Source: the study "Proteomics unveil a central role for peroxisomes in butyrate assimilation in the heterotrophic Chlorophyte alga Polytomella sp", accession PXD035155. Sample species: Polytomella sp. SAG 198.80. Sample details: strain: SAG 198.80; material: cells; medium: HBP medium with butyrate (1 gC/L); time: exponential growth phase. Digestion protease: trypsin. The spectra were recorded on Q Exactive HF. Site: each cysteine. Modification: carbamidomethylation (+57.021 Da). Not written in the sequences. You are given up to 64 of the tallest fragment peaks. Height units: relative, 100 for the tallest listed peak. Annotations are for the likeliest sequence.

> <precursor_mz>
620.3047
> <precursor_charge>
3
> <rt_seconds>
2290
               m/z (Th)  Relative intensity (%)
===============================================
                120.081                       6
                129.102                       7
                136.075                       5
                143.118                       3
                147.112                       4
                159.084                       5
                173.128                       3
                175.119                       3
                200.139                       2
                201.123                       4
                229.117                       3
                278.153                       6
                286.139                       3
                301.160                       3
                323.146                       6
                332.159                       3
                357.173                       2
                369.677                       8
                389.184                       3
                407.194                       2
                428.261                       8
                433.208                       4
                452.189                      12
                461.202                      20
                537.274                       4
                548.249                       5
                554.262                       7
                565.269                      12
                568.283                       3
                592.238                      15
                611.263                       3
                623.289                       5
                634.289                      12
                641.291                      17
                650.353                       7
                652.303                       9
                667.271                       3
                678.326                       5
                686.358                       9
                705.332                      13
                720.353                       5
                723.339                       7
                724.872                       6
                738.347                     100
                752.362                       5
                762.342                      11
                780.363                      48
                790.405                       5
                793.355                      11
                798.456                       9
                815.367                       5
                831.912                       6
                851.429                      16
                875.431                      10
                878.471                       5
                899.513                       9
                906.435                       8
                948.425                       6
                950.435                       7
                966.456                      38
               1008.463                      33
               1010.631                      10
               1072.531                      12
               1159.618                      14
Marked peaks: y1 at 147.11 | y2 at 278.15 | y3 at 407.19 | y4 at 554.26 | y5 at 641.29 | y6 at 738.35 | y6 2+ at 369.68 | y7 at 851.43 | y8 at 966.46 | b3 at 323.15 | b4 at 452.19 | b5 at 565.27 | b6 at 652.30 | b7 at 723.34 | b8 at 780.36 | b10 at 1008.46 | y1-H2O at 129.10 | y3-H2O at 389.18 | y5-H2O at 623.29 | b5-NH3 at 548.25 | b6-H2O at 634.29 | b7-H2O at 705.33 | b9-H2O at 875.43 | a5 at 537.27 | a8 at 752.36 | internal LS-CO at 173.13 | internal LS at 201.12 | internal ID at 229.12 | internal GID at 286.14 | internal PSF at 332.16 | internal AGID at 357.17 | internal PSFE at 461.20 | internal PSFEM at 592.24 | imm F at 120.08
Candidate: GHQELSAGIDLPSFEMK (0.99)
Modified residues: none | Chemical formula: C81H127N21O27S | Precursor mass error: -0.4 ppm | Share of listed intensity explained: 70% | Bond coverage: 14 of 16